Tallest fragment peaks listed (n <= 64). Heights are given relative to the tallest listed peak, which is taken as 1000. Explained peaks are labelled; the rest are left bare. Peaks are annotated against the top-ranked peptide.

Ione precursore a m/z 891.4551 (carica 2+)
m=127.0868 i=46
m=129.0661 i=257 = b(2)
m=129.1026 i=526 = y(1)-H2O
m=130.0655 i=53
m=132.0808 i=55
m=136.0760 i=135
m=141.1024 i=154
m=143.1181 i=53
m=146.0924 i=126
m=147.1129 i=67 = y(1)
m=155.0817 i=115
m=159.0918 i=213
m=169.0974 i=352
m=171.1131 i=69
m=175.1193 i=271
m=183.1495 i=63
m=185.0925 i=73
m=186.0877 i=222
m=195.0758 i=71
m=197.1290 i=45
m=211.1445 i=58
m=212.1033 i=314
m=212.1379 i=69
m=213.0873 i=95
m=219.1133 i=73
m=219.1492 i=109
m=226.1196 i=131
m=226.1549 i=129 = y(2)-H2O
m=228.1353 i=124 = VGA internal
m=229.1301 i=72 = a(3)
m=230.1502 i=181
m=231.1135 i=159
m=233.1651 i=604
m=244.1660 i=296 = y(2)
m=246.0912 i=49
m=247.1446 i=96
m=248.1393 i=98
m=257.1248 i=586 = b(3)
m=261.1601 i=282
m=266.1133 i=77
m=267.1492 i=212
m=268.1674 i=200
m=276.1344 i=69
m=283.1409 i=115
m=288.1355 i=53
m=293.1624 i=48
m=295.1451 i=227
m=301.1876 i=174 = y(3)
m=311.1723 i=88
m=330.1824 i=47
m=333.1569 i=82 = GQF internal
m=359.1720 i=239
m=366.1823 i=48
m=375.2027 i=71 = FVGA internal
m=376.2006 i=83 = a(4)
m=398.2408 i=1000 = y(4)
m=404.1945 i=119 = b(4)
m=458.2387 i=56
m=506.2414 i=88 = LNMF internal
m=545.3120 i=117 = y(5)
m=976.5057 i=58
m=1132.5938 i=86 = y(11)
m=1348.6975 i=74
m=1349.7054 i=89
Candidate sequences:
* AGQFFVGATLNMFPGPK (99%)
PTMs: none | Formula: C84H124N20O21S | Calculated mass: 1780.8971 Da | Precursor mass error: -0.8 ppm | Matched intensity: 39% | Cleavages seen: 9 of 16 | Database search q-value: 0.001 | Neutral mass: 1780.896 Da

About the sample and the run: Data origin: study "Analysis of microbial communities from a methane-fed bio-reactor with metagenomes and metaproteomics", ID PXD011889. The sample: organism: bioreactor microbial community (Methylocystis, Pseudoxanthomonas, Meiothermus); treatment: methane with selenate as electron acceptor. Protein cleavage by trypsin. Recorded with HCD fragmentation (instrument: Q Exactive Plus).